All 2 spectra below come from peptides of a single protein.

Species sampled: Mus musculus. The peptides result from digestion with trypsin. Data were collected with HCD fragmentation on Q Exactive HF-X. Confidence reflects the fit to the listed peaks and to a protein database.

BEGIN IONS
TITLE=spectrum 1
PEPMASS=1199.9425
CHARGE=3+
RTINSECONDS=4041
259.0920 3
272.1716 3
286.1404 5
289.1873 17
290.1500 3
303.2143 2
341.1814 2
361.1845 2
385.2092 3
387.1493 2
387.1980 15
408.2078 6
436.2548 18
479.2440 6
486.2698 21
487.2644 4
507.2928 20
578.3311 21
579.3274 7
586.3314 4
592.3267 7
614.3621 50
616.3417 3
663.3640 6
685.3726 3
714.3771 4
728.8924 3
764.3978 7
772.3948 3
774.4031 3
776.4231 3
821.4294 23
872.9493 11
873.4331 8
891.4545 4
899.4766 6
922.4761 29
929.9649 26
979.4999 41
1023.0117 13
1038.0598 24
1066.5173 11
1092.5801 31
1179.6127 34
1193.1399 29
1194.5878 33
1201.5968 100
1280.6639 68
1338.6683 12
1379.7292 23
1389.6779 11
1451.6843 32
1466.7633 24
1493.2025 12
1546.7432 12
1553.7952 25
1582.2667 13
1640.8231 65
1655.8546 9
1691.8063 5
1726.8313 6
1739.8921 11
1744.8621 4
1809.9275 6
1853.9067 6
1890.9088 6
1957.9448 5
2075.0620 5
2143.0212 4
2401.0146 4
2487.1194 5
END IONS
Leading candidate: RTEVKPSTVISGNSSSNNVSSSVTSGLTGWAAFAAK - very high
Peak identities:
289.19: y3
436.25: y4
507.29: y5
578.33: y6
764.40: y7
821.43: y8
922.48: y9
1092.58: y11
1179.61: y12
1280.66: y13
1379.73: y14
1466.76: y15
1553.80: y16
1640.82: y17
1739.89: y18
387.20: b3
486.27: b4
614.36: b5
685.37: b13 2+
728.89: b14 2+
772.39: b15 2+
1744.86: b17
872.95: b17 2+
929.96: b18 2+
979.50: b19 2+
1023.01: b20 2+
1066.52: b21 2+
1338.67: b27 2+
1201.60: b24-NH3 2+
286.14: int. PST
290.15: int. AAF
361.18: int. AAFA
385.21: int. PSTV

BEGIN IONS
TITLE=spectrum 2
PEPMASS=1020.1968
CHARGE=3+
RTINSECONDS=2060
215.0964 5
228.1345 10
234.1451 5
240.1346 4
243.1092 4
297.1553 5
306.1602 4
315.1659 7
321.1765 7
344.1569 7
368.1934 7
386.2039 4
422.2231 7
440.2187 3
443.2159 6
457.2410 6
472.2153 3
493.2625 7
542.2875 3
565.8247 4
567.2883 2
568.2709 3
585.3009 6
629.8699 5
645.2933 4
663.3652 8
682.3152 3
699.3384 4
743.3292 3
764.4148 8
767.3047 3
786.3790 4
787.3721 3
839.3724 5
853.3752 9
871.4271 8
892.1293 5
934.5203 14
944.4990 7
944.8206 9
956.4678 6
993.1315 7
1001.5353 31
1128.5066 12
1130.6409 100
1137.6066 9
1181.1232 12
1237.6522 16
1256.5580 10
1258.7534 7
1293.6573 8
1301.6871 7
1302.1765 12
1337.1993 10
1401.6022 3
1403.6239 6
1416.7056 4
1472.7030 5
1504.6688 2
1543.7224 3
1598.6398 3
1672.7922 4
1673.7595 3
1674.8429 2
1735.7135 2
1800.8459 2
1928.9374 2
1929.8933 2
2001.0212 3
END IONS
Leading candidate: LNSAAQNSSGKPAASSSNQKPVGLTGLATSSK - very high
Peak identities:
234.15: y2
321.18: y3
422.22: y4
493.26: y5
663.37: y7
764.41: y8
934.52: y10
1130.64: y12
565.82: y12 2+
629.87: y13 2+
1237.65: y26 2+
1301.69: y27 2+
1337.20: y28 2+
228.13: b2
315.17: b3
386.20: b4
457.24: b5
585.30: b6
699.34: b7
786.38: b8
1672.79: b18
1800.85: b19
1928.94: b20
297.16: b3-H2O
368.19: b4-H2O
440.22: b5-NH3
567.29: b6-H2O
568.27: b6-NH3
682.32: b7-NH3
956.47: b20-NH3 2+
240.13: int. PAA
243.11: int. QN
344.16: int. NSAA

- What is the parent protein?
  Integrator complex subunit 12 (Ints12, Q9D168).

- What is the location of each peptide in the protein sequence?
  RTEVKPSTVISGNSSSNNVSSSVTSGLTGWAAFAAK (263-298), LNSAAQNSSGKPAASSSNQKPVGLTGLATSSK (309-340).

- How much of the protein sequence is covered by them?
  Residues covered: 68; residues in the protein: 461; coverage: 15%.